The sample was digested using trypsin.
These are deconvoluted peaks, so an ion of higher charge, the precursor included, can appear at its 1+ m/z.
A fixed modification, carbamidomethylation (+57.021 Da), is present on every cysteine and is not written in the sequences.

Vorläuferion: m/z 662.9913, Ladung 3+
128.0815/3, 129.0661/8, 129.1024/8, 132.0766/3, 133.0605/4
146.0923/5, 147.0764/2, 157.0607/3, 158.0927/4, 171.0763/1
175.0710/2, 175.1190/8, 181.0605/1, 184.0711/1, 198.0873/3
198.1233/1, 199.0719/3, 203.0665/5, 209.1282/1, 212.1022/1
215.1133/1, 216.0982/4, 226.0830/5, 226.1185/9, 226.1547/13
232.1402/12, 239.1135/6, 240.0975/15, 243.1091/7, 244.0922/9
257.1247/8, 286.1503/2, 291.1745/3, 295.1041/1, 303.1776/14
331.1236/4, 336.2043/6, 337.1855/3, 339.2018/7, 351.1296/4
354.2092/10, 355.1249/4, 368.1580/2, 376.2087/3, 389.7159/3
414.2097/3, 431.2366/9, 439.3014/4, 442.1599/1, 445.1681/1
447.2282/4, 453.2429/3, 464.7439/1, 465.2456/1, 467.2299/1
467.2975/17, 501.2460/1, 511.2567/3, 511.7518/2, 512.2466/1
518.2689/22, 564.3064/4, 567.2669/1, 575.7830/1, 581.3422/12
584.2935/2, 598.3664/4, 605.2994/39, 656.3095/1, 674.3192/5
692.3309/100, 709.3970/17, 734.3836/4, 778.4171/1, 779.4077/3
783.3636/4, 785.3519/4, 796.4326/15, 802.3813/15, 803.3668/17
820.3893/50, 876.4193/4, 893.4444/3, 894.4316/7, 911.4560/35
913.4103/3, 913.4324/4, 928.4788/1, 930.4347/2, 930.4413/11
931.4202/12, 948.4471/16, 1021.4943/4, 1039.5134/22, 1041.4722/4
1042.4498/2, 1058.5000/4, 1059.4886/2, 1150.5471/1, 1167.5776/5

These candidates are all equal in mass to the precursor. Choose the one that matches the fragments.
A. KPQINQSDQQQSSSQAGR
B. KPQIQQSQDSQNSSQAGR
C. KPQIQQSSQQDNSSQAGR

Selected: A, KPQINQSDQQQSSSQAGR. The b and y ions that match come to 20 for A, 9 for B and 9 for C.

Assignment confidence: 99%
Fragment matches: [(129.0661, "internal-AG"), (147.0764, "internal-SS-CO"), (157.0607, "internal-SS-H2O"), (158.0927, "y1-NH3"), (175.0710, "internal-SS"), (175.1190, "y1"), (198.0873, "internal-QS-H2O"), (198.1233, "internal-PQ-CO"), (203.0665, "internal-SD"), (209.1282, "b2-NH3"), (215.1133, "y2-NH3"), (216.0982, "internal-QS"), (226.1185, "internal-PQ"), (226.1547, "b2"), (232.1402, "y2"), (243.1091, "internal-NQ"), (244.0922, "internal-DQ"), (257.1247, "internal-QQ"), (286.1503, "y3-NH3"), (291.1745, "b5²⁺"), (303.1776, "y3"), (331.1236, "internal-QSD"), (336.2043, "b3-H2O"), (337.1855, "b3-NH3"), (339.2018, "internal-PQI"), (354.2092, "b3"), (389.7159, "b7-H2O²⁺"), (414.2097, "y4-NH3"), (431.2366, "y4"), (439.3014, "a4"), (445.1681, "internal-NQSD"), (447.2282, "b8-H2O²⁺"), (453.2429, "internal-PQIN"), (467.2975, "b4"), (501.2460, "y5-NH3"), (511.2567, "b9-H2O²⁺"), (511.7518, "b9-NH3²⁺"), (518.2689, "y5"), (564.3064, "b5-NH3"), (575.7830, "b10-NH3²⁺"), (581.3422, "b5"), (584.2935, "b10²⁺"), (605.2994, "y6"), (674.3192, "y7-H2O"), (692.3309, "y7"), (709.3970, "b6"), (778.4171, "b7-H2O"), (779.4077, "b7-NH3"), (796.4326, "b7"), (802.3813, "y8-H2O"), (803.3668, "y8-NH3"), (820.3893, "y8"), (893.4444, "b8-H2O"), (894.4316, "b8-NH3"), (911.4560, "b8"), (930.4413, "y9-H2O"), (931.4202, "y9-NH3"), (948.4471, "y9"), (1021.4943, "b9-H2O"), (1039.5134, "b9"), (1058.5000, "y10-H2O"), (1059.4886, "y10-NH3"), (1150.5471, "b10-NH3"), (1167.5776, "b10")]